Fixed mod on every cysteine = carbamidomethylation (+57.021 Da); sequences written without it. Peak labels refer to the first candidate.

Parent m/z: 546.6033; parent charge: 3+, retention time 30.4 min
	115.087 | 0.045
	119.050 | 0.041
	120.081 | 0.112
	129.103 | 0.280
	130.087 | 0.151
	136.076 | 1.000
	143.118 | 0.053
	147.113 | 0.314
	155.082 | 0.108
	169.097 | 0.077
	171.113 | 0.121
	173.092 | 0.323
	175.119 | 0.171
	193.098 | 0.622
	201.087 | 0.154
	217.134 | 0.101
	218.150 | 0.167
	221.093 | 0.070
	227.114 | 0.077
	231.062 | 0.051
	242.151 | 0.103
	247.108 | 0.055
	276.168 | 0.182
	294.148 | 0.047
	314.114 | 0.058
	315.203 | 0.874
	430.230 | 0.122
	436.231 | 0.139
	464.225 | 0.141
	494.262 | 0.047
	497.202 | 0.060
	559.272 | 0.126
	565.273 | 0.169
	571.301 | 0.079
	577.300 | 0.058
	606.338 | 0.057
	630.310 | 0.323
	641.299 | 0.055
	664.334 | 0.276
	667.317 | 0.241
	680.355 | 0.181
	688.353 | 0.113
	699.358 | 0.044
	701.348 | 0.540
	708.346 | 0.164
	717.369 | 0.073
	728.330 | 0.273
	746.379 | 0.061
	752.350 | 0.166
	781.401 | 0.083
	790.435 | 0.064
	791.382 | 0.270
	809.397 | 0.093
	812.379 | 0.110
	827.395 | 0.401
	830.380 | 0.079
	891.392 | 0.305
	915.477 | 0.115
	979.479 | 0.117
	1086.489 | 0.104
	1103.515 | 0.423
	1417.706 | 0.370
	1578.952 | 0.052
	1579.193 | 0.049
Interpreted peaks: 147.113: y1, 218.150: y2, 315.203: y3, 430.230: y4, 559.272: y5, 630.310: y6, 701.348: y7, 1417.706: y13, 221.093: b2, 464.225: b4, 708.346: b6, 809.397: b7, 129.103: y1-H2O, 130.087: y1-NH3, 812.379: y8-NH3, 791.382: b7-H2O, 193.098: a2, 436.231: a4, 680.355: a6, 781.401: a7, 169.097: int(PA), 120.081: imm(F), 136.076: imm(Y)
Hits:
  GYSRPFTQAAEDPAK - high
Modifications: none | Elemental formula: C72H108N20O24 | Monoisotopic mass: 1636.7845 Da | Share of listed intensity explained: 55% | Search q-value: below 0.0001 | Protein match: Methyl-accepting chemotaxis protein signaling domain protein (TPHV1_220005, A0A0B7GYZ0) | Position in protein: 238-252 | Residues whose order the peaks leave open: G1-Y2, S3-R4, P5-F6
Probably mixed in: AEYSM(+15.99)EFAK/2 at m/z 546.24, with 201.087: b2, 494.262: y4, 641.299: y5, 728.330: y6, 891.392: y7

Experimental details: Peptides were generated by digestion with trypsin. Which instrument? Q Exactive.